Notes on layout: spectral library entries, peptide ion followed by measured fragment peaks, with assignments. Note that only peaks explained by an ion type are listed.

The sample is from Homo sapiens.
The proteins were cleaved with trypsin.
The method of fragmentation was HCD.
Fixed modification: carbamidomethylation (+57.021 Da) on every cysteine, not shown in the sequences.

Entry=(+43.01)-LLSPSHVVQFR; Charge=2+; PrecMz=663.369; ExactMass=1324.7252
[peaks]
[120.0810,42] = immonium F;[129.1022,127] = a1;[157.0968,292] = b1;[175.1185,44] = y1;[270.1801,351] = b2;[393.2219,246] = y6²⁺;[436.7362,75] = y7²⁺;[450.2432,43] = y3;[476.2556,28] = y8-H2O²⁺;[485.2654,540] = y8²⁺
[528.7797,411] = y9²⁺;[549.3129,238] = y4;[576.3195,32] = b10²⁺;[585.3236,117] = y10²⁺;[648.3774,218] = y5;[654.8586,48] = prec-NH3²⁺;[785.4333,117] = y6;[872.4636,113] = y7;[952.4993,30] = y8-NH3;[969.5237,999] = y8
[1056.5559,471] = y9;[1169.6345,98] = y10
Estimated probability: 0.99

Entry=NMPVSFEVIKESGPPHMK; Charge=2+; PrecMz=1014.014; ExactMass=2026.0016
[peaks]
[169.1342,249] = internal-PV-CO;[197.1292,253] = internal-PV;[218.0966,238] = a2;[246.0916,186] = b2;[284.1614,156] = internal-PVS;[343.1436,155] = b3;[431.2305,209] = internal-PVSF;[609.3201,168] = y5;[666.3438,115] = y6;[753.3772,228] = y7
[793.3975,111] = y14²⁺;[882.4190,179] = y8;[891.4699,818] = y16²⁺;[891.9705,999] = y16²⁺ M+1;[1005.4976,157] = prec-NH3²⁺;[1010.5118,249] = y9;[1123.5988,250] = y10;[1222.6689,144] = y11;[1351.7014,169] = y12;[1498.7748,93] = y13
[1499.7671,104] = y13 M+1;[1585.8129,166] = y14;[1586.8170,207] = y14 M+1;[1781.9122,108] = y16
Estimated probability: 0.99

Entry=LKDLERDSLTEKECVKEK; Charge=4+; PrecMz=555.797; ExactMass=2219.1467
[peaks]
[102.0559,35] = immonium E;[129.1029,999] = y1-H2O;[147.1139,49] = y1;[276.1573,35] = y2;[404.2498,36] = y3;[460.7482,39] = y7²⁺;[527.5272,105] = y17⁴⁺;[551.2960,40] = prec-H2O⁴⁺;[551.5436,77] = prec-NH3⁴⁺;[621.9947,37] = y15³⁺
[660.3322,668] = y16³⁺;[663.3446,72] = y5;[703.0289,255] = y17³⁺;[792.3912,92] = y6
Estimated probability: 0.99